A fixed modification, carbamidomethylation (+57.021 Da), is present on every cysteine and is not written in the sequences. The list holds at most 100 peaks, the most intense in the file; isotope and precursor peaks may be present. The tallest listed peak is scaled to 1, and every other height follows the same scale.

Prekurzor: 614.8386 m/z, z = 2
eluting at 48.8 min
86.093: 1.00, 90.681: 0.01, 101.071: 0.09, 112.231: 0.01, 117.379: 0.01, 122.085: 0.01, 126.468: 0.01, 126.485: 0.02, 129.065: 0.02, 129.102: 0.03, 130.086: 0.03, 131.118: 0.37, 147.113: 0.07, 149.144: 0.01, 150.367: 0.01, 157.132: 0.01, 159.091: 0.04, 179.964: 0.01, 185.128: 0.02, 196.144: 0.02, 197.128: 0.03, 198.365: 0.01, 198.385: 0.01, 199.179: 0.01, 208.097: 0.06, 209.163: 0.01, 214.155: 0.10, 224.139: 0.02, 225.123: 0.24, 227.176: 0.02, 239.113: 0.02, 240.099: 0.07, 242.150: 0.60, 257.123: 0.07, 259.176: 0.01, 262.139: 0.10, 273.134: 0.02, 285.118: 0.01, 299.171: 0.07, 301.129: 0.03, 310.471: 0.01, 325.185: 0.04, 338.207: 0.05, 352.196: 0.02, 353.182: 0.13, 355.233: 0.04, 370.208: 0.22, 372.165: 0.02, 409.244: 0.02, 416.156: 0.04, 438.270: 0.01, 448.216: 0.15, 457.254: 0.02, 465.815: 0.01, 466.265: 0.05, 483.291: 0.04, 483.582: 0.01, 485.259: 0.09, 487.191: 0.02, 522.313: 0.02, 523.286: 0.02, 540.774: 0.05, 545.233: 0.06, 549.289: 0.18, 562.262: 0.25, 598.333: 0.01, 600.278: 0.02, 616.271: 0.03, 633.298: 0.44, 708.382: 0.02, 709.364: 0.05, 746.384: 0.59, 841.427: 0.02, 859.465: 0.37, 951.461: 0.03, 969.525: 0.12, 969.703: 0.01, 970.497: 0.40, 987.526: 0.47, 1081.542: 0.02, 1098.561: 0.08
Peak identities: y1 +K 147.113, y2 +D 262.139, y3 +W 448.216, y4 +N 562.262, y5 +A 633.298, y6 +L 746.384, y7 +I 859.465, y8 +Q 987.526, b2 +IQ 242.150, b3 +Q 370.208, b4 +I 483.291, y1-H2O 129.102, y1-NH3 130.086, y4-NH3 545.233, y8-NH3 970.497, y8-H2O++ 485.259, y9-NH3 1098.561, y9-H2O++ 549.289, b2-H2O 224.139, b2-NH3 225.123, b3-H2O 352.196, b3-NH3 353.182, b4-NH3 466.265, a2 214.155, internal LA-CO 157.132, internal LA 185.128, internal IL-CO 199.179, internal IL 227.176, internal QQ 257.123, internal NW-CO 273.134, internal LAN 299.171, internal NW 301.129, internal QIL 355.233, internal ANW 372.165, internal NWD 416.156, internal ANWD 487.191, imm Q 101.071, imm W 159.091
Call: IQQILANWDK, high, 99%
Molecular formula: C56H89N15O16 | Calculated monoisotopic mass: 1227.6612 Da | Precursor error: +1.2 ppm | Explained intensity: 69% | Bonds covered: 8 of 9 | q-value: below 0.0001 | Protein: Fatty acid synthase subunit beta (SMACR_00840, A0A8S8ZKQ6) | Protein positions: 2070-2079 | Taxon: Sordaria macrospora | Precursor neutral mass: 1227.663 Da

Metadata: Species of origin: Sordaria macrospora. The sample: strain: R19027 (wild type); genotype: wild type; genome: PRJNA391581; material: mycelium; time: 7 days; medium: BMM liquid medium; method: trypsin digestion, pH 8. enzyme=trypsin.